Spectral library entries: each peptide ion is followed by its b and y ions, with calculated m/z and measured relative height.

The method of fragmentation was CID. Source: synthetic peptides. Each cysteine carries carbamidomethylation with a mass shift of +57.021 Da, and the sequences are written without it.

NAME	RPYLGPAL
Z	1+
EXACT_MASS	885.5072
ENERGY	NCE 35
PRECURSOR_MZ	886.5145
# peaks
254.161 | 17 [b2]
300.192 | 9 [y3]
357.213 | 12 [y4]
417.224 | 6 [b3]
470.297 | 13 [y5]
530.309 | 17 [b4]
587.330 | 19 [b5]
633.361 | 7 [y6]
684.383 | 7 [b6]
730.413 | 43 [y7]
755.420 | 100 [b7]
//

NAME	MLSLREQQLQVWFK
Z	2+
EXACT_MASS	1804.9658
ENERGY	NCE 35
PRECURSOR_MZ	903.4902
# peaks
294.181 | 17 [y2]
332.164 | 2 [b3]
445.248 | 1 [b4]
480.261 | 55 [y3]
493.758 | 3 [b8^2]
550.300 | 6 [b9^2]
579.329 | 27 [y4]
601.349 | 12 [b5]
603.319 | 1 [y9^2]
614.329 | 19 [b10^2]
663.864 | 19 [b11^2]
681.370 | 2 [y10^2]
707.388 | 15 [y5]
730.392 | 12 [b6]
737.912 | 6 [y11^2]
756.903 | 35 [b12^2]
781.428 | 16 [y12^2]
820.472 | 12 [y6]
830.437 | 24 [b13^2]
837.970 | 4 [y13^2]
858.450 | 15 [b7]
948.530 | 6 [y7]
986.509 | 22 [b8]
1076.589 | 6 [y8]
1099.593 | 35 [b9]
1205.631 | 6 [y9]
1227.651 | 48 [b10]
1326.720 | 100 [b11]
1361.732 | 2 [y10]
1512.799 | 47 [b12]
1561.849 | 2 [y12]
1659.868 | 13 [b13]
//

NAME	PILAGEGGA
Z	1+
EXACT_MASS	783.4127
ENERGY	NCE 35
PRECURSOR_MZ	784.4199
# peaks
324.228 | 15 [b3]
333.140 | 3 [y4]
390.162 | 10 [y5]
395.265 | 28 [b4]
452.287 | 17 [b5]
461.199 | 35 [y6]
574.283 | 70 [y7]
581.329 | 100 [b6]
638.351 | 34 [b7]
687.367 | 5 [y8]
695.372 | 27 [b8]
//

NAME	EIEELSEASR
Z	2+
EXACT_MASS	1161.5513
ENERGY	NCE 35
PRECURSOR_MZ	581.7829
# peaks
175.119 | 2 [y1]
243.134 | 4 [b2]
262.151 | 12 [y2]
333.188 | 19 [y3]
372.177 | 6 [b3]
460.720 | 5 [y8^2]
462.231 | 23 [y4]
501.219 | 4 [b4]
549.263 | 100 [y5]
614.303 | 8 [b5]
662.347 | 32 [y6]
701.335 | 3 [b6]
791.389 | 18 [y7]
830.378 | 2 [b7]
901.415 | 3 [b8]
920.432 | 20 [y8]
988.447 | 2 [b9]
//

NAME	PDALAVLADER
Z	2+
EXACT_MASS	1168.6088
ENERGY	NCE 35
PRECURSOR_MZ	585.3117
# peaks
175.119 | 2 [y1]
213.087 | 16 [b2]
284.124 | 36 [b3]
302.158 | 2 [y5^2]
304.162 | 51 [y2]
351.693 | 3 [y6^2]
387.211 | 2 [y7^2]
397.208 | 28 [b4]
419.188 | 25 [y3]
443.753 | 3 [y8^2]
468.245 | 53 [b5]
479.272 | 4 [y9^2]
490.226 | 51 [y4]
536.785 | 2 [y10^2]
567.314 | 98 [b6]
603.310 | 90 [y5]
680.398 | 36 [b7]
702.378 | 84 [y6]
751.435 | 19 [b8]
773.415 | 100 [y7]
866.462 | 36 [b9]
886.499 | 20 [y8]
957.536 | 24 [y9]
995.504 | 3 [b10]
1072.563 | 7 [y10]
//

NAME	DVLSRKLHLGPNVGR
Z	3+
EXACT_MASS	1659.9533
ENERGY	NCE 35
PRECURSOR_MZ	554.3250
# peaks
175.119 | 5 [y1]
215.103 | 17 [b2]
223.130 | 3 [y4^2]
232.140 | 2 [y2]
271.656 | 5 [y5^2]
286.164 | 2 [b5^2]
300.167 | 2 [y6^2]
328.187 | 8 [b3]
331.209 | 3 [y3]
350.211 | 1 [b6^2]
356.709 | 5 [y7^2]
406.753 | 5 [b7^2]
415.219 | 3 [b4]
425.238 | 21 [y8^2]
445.252 | 9 [y4]
475.283 | 44 [b8^2]
481.780 | 5 [y9^2]
531.825 | 54 [b9^2]
542.305 | 61 [y5]
545.828 | 43 [y10^2]
560.335 | 7 [b10^2]
571.320 | 6 [b5]
599.326 | 92 [y6]
608.862 | 4 [b11^2]
623.878 | 10 [y11^2]
665.883 | 17 [b12^2]
667.394 | 32 [y12^2]
699.415 | 11 [b6]
712.410 | 48 [y7]
715.417 | 16 [b13^2]
723.936 | 100 [y13^2]
743.928 | 8 [b14^2]
773.470 | 3 [y14^2]
812.499 | 8 [b7]
849.469 | 9 [y8]
949.558 | 6 [b8]
962.553 | 1 [y9]
//

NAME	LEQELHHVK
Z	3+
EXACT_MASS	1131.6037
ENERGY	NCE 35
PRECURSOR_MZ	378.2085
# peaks
147.113 | 2 [y1]
243.134 | 33 [b2]
246.181 | 2 [y2]
260.653 | 4 [y4^2]
317.195 | 22 [y5^2]
371.193 | 13 [b3]
383.240 | 4 [y3]
444.222 | 5 [b7^2]
445.746 | 100 [y7^2]
493.756 | 7 [b8^2]
500.235 | 5 [b4]
510.267 | 80 [y8^2]
520.299 | 4 [y4]
633.383 | 2 [y5]
762.426 | 1 [y6]
//

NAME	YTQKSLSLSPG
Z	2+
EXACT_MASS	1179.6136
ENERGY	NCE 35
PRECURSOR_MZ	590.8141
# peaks
173.092 | 16 [y2]
260.124 | 23 [y3]
265.118 | 2 [b2]
373.208 | 1 [y4]
393.177 | 1 [b3]
458.759 | 4 [y9^2]
460.240 | 9 [y5]
461.256 | 2 [b8^2]
504.772 | 4 [b9^2]
509.282 | 1 [y10^2]
521.272 | 3 [b4]
553.298 | 5 [b10^2]
573.324 | 6 [y6]
608.304 | 1 [b5]
660.356 | 2 [y7]
721.388 | 18 [b6]
788.451 | 4 [y8]
808.420 | 5 [b7]
916.510 | 6 [y9]
921.504 | 45 [b8]
1008.536 | 100 [b9]
//

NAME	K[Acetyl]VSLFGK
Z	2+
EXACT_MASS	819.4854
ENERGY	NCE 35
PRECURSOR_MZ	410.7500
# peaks
204.134 | 7 [y2]
270.181 | 22 [b2]
351.203 | 9 [y3]
357.213 | 5 [b3]
464.287 | 5 [y4]
470.297 | 2 [b4]
551.319 | 100 [y5]
617.366 | 4 [b5]
650.387 | 6 [y6]
674.387 | 1 [b6]
//

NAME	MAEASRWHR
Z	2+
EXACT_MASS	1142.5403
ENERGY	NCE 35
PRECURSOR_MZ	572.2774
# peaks
175.119 | 28 [y1]
203.085 | 5 [b2]
312.178 | 8 [y2]
327.683 | 1 [y4^2]
332.127 | 7 [b3]
371.199 | 3 [y5^2]
403.165 | 3 [b4]
406.717 | 59 [y6^2]
471.239 | 13 [y7^2]
485.222 | 13 [b8^2]
490.197 | 3 [b5]
498.257 | 29 [y3]
506.757 | 6 [y8^2]
646.298 | 14 [b6]
741.390 | 2 [y5]
812.427 | 1 [y6]
832.377 | 7 [b7]
941.470 | 9 [y7]
969.436 | 100 [b8]
//

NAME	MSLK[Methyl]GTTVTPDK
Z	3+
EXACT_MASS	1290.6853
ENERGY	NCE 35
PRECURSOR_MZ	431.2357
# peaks
147.113 | 3 [y1]
219.080 | 5 [b2]
230.624 | 6 [y4^2]
237.641 | 2 [b4^2]
262.140 | 2 [y2]
280.158 | 4 [y5^2]
316.675 | 3 [b6^2]
330.682 | 6 [y6^2]
332.164 | 2 [b3]
359.193 | 23 [y3]
367.199 | 6 [b7^2]
381.206 | 4 [y7^2]
409.716 | 21 [y8^2]
416.733 | 26 [b8^2]
460.240 | 41 [y4]
467.257 | 8 [b9^2]
474.274 | 7 [b4]
480.772 | 3 [y9^2]
515.784 | 3 [b10^2]
531.296 | 5 [b5]
537.314 | 37 [y10^2]
559.309 | 12 [y5]
573.297 | 6 [b11^2]
580.830 | 100 [y11^2]
632.344 | 4 [b6]
660.356 | 3 [y6]
733.391 | 10 [b7]
818.425 | 1 [y8]
832.460 | 3 [b8]
//

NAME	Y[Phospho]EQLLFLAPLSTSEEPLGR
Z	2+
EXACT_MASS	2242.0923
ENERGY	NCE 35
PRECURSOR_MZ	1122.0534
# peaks
373.080 | 1 [b2]
442.277 | 6 [y4]
501.138 | 2 [b3]
571.320 | 3 [y5]
614.222 | 6 [b4]
700.362 | 2 [y6]
727.306 | 9 [b5]
787.394 | 4 [y7]
874.375 | 11 [b6]
888.442 | 3 [y8]
936.017 | 1 [y17^2]
975.474 | 7 [y9]
987.459 | 21 [b7]
1058.496 | 47 [b8]
1185.611 | 100 [y11]
1256.648 | 49 [y12]
1268.633 | 3 [b10]
1355.665 | 1 [b11]
1369.732 | 21 [y13]
1516.801 | 26 [y14]
1629.885 | 4 [y15]
1672.787 | 1 [b14]
1742.969 | 1 [y16]
1801.830 | 4 [b15]
//